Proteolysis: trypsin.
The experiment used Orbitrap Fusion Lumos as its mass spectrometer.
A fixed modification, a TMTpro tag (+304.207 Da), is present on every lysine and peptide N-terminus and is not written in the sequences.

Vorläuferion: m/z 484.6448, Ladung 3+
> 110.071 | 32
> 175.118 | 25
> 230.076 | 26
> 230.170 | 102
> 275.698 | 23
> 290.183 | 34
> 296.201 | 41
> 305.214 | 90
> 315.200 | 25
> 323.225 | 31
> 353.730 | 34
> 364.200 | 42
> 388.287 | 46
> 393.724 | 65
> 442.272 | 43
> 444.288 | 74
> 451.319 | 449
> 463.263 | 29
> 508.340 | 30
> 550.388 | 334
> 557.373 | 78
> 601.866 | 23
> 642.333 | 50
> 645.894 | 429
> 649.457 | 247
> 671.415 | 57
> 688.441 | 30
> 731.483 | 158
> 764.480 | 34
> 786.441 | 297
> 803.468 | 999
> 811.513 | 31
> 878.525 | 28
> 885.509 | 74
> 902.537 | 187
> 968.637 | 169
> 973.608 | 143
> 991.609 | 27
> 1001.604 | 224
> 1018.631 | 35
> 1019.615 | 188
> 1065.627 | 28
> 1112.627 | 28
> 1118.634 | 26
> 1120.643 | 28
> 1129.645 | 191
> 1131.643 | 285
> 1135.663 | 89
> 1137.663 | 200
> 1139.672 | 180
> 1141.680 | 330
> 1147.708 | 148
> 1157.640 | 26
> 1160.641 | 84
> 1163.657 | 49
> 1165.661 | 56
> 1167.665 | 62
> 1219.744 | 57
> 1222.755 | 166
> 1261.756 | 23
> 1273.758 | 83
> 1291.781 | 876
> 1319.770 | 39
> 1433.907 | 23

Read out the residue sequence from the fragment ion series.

The neutral mass of the precursor (m/z 484.6448, 3+) is 1450.913 Da.

Start at 19.018 (water plus a proton) and follow the y series from the C-terminus:
y1 451.319: +432.301 = K(+304.21)
y2 550.388: +99.069 = V
y3 649.457: +99.069 = V
y4 764.480: +115.023 = D
y5 878.525: +114.045 = N
y6 991.609: +113.084 = L/I
MH+ - last y ion: 460.31 = R with the terminal +304.21

b series, N-terminal residue first, counted from a proton (1.007):
b? 688.441: +687.434 = unidentified residues
b? 803.468: +115.027 = D
b? 902.537: +99.069 = V
b? 1001.604: +99.067 = V
From the end of the b ladder to the whole peptide (MH+, less water): 432.31 = K(+304.21)

The assignment is RLNDVVK, and calculation gives its mass as 1450.912 Da. Caveat: nothing in these steps tells L from I.

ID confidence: 99%
Peaks accounted for: internal ND (230.076), y2++ (275.698), cleaved tag (305.214), b4-NH3++ (393.724), y1 (451.319), y2 (550.388), b2-NH3 (557.373), y3 (649.457), b3-NH3 (671.415), b3 (688.441), y4 (764.480), b4-NH3 (786.441), b4 (803.468), y5 (878.525), b5-NH3 (885.509), b5 (902.537), a6 (973.608), y6 (991.609), b6 (1001.604)